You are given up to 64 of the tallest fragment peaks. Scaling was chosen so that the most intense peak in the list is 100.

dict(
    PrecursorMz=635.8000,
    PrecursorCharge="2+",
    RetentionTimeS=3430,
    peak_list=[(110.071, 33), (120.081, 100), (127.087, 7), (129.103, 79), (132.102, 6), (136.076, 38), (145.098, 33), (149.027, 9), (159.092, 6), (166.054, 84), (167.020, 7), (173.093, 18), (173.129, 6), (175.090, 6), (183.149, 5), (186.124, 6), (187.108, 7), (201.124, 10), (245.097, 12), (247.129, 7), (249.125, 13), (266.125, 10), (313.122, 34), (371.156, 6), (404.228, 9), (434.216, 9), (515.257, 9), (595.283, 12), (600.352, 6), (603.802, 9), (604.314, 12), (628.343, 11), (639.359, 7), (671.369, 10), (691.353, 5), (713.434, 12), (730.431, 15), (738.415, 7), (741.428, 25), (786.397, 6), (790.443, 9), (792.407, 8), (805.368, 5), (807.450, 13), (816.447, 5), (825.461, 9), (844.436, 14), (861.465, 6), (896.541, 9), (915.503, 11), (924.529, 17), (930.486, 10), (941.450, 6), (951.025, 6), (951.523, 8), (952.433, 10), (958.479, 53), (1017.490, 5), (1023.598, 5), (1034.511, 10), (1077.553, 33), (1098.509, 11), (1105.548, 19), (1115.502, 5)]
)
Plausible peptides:
* TADARLLCNFM(ox) (confidence 0.99)
PTMs: oxidation on M11; Molecular formula: C53H87N15O17S2; Mass error: +0.7 ppm; Explained intensity: 51%; Backbone bonds with an ion: 7 of 10; Protein match: Proteasome subunit alpha type-1 (PSMA1, P25786); Position in protein: 78-88; Organism: Homo sapiens; Neutral mass: 1269.585 Da
Peaks accounted for:
166.05: y1 +M(ox)
313.12: y2 +F
1098.51: y9
173.09: b2 +TA
515.26: b5 +DAR
628.34: b6 +L
741.43: b7 +L
844.44: b8 +C
958.48: b9 +N
1105.55: b10 +F
1034.51: y9-CH4SO
249.13: b5-H2O++
941.45: b9-NH3
145.10: a2
600.35: a6
713.43: a7
930.49: a9
1077.55: a10
603.80: prec-CH4SO++
120.08: immonium F

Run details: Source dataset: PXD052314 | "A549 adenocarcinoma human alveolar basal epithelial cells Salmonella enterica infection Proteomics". Species listed for the study: Escherichia coli and Homo sapiens. Experimental condition: strain: A549; material: cells. Digestion enzyme: none used. MS instrument: Orbitrap Exploris 480 | fragmentation: HCD.